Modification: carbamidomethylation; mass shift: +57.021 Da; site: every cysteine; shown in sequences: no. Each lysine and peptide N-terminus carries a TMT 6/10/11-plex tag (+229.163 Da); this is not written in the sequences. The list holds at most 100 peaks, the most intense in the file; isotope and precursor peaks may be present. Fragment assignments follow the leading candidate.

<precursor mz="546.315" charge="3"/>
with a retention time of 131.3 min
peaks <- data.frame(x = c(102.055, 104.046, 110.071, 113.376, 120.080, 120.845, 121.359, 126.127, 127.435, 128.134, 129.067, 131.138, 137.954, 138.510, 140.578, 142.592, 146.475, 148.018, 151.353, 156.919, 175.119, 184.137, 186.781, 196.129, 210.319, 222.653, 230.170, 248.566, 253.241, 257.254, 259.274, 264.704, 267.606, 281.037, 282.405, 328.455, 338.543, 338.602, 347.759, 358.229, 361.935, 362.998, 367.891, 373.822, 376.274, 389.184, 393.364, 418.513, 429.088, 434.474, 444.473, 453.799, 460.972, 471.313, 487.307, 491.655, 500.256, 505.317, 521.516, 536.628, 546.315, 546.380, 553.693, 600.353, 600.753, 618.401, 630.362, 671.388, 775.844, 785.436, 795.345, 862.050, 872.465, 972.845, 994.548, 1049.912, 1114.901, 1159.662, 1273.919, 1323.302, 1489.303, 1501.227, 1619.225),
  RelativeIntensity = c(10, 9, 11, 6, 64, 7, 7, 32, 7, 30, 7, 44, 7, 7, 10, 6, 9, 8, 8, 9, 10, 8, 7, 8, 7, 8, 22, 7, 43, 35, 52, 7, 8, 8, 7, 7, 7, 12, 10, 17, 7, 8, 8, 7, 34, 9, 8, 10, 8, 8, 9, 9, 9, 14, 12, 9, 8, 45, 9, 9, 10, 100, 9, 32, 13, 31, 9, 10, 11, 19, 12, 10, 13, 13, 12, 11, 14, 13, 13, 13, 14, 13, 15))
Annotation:
ion	m/z
y(1) +K	376.274
y(2) +E	505.317
y(3) +L	618.401
b(1) +Q	358.229
b(2) +L	471.313
b(3) +E	600.353
b(4) +A	671.388
b(5) +N	785.436
b(6) +S	872.465
y(2)-H2O	487.307
parent^3+	546.315
E immonium	102.055
F immonium	120.080
cleaved tag	230.170
tag reporter	126.127
tag reporter	128.134
tag reporter	131.138
Proposed peptides:
#1 QLEANSFLEK - 99%
Modified residues: only the fixed ones | Formula: C68[13C]8H123N15[15N]2O22 | Explained intensity: 36% | Cleavages seen: 9 of 9 | Source protein: 20S proteasome subunit alpha 1 (MGAL_10B071833, A0A8B6F3A2) | Position in protein: 146-155 | Organism: Mytilus galloprovincialis | Stretches of unproven order: none

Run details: The sample was sourced from Mytilus galloprovincialis. Protein cleavage by trypsin. The spectra were recorded on LTQ Orbitrap Elite.